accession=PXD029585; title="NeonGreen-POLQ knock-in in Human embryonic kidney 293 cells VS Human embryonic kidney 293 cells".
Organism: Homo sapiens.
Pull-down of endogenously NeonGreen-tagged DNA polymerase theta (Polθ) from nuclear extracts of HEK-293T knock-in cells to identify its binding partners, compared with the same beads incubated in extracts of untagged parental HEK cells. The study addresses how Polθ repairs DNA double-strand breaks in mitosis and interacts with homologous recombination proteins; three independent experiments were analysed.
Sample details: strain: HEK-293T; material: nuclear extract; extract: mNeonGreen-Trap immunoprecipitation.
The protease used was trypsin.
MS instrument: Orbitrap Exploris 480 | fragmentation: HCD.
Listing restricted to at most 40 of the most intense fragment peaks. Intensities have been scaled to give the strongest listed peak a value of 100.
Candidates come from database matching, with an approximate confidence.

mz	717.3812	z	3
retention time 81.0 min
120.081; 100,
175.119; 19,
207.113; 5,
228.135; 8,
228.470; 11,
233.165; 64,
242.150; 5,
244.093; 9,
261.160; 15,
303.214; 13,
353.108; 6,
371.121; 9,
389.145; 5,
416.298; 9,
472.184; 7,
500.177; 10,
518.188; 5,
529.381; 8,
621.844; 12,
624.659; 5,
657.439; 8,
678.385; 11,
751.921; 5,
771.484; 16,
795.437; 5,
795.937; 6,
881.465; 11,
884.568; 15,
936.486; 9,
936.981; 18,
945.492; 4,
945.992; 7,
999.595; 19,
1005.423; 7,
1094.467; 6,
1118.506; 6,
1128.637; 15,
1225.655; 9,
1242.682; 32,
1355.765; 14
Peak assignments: {"immonium F": 120.081, "y1": 175.119, "int(LN)": 228.135, "a2": 233.165, "int(LQ)": 242.150, "int(NE)": 244.093, "b2": 261.160, "y2": 303.214, "y3": 416.298, "y4": 529.381, "y10++": 621.844, "y5": 657.439, "y11++": 678.385, "y12++": 751.921, "y6": 771.484, "y13++": 795.437, "y13++ isotope": 795.937, "y15++": 881.465, "y7": 884.568, "y16-H2O++": 936.486, "y16-NH3++": 936.981, "y16++": 945.492, "y16++ isotope": 945.992, "y8": 999.595, "y9": 1128.637, "y10-NH3": 1225.655, "y10": 1242.682, "y11": 1355.765}
Interpretation: FLQGDSFLNEDLNQLIKR, very strong, 99%
Modifications: none | Molecular formula: C96H152N26O30 | Theoretical neutral mass: 2149.1168 Da | Matched intensity: 85% | Backbone bonds with an ion: 15 of 17 | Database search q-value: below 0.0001 | Protein match: Nucleolar complex protein 3 homolog (NOC3L, Q8WTT2) | Residues: 761-778